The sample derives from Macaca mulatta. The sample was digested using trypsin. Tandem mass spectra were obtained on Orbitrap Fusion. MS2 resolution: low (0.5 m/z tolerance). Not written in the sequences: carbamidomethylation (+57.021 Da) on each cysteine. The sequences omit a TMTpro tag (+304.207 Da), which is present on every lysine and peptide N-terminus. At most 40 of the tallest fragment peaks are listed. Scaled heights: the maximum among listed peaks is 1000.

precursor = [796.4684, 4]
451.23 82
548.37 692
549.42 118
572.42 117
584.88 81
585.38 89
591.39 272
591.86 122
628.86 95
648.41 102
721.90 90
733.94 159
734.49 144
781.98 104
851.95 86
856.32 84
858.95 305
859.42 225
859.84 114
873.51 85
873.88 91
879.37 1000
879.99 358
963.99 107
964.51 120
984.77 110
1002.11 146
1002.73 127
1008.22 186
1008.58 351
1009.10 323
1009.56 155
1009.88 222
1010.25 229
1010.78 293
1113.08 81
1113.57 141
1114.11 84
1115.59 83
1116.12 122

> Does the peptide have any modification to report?
Nope.

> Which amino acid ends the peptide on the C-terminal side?
Lysine, written K.

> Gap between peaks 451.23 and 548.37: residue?
Taking the difference yields 97.14, in agreement with proline (P), residue mass 97.05.

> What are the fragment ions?
y1 +K 451.23, y2 +P 548.37, y4(2+) +YK 572.42, y7(2+) +PII 733.94, y13(2+) 1116.12, b5(2+) 591.39, b6(2+) +N 648.41, b7(2+) +F 721.90, b9(2+) +CN 858.95, b11(2+) +PI 964.51, b14(3+) +IYK 879.37, y2 M+1 549.42

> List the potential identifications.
{"SKELDNFCNPIIYKPK": 0.99}

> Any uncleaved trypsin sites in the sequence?
Uncut after K2; total 1.

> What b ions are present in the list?
b5, b6, b7, b9, b11 and b14.